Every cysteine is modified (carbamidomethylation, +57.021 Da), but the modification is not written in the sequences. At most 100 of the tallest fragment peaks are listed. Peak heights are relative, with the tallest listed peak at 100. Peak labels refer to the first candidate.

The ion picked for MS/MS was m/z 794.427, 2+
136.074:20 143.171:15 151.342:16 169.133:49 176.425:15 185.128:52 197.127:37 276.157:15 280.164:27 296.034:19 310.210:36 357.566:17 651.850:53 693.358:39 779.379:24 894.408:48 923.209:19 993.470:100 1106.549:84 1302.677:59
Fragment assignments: 276.157 = y2, 779.379 = y7, 894.408 = y8, 993.470 = y9, 1106.549 = y10, 1302.677 = y12, 651.850 = y12++, 185.128 = b2, 693.358 = y13-H2O++, 169.133 = int(PV-CO), 197.127 = int(PV), 310.210 = int(PVL)
Likeliest peptide: IATPVLVDTISSDEK [0.99]
Modified residues: none | Calculated monoisotopic mass: 1586.8403 Da | Intensity explained: 80% | Backbone bonds with an ion: 7 of 14 | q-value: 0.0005 | Termini: one end was not made by the enzyme

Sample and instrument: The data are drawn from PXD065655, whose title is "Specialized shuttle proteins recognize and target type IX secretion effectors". Biological source: Flavobacterium johnsoniae. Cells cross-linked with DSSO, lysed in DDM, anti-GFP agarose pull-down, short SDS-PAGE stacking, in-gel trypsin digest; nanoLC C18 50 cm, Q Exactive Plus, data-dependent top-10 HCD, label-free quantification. Experimental condition: strain: CJ1827 (streptomycin-resistant derivative of ATCC 17061); material: cell lysate; medium: Casitone Yeast Extract (CYE); extract: anti-GFP co-immunoprecipitation after DSSO cross-linking. Enzymatic digestion was performed using trypsin. Instrument | Q Exactive Plus. The software merged each recognised isotope cluster into one peak at charge 1.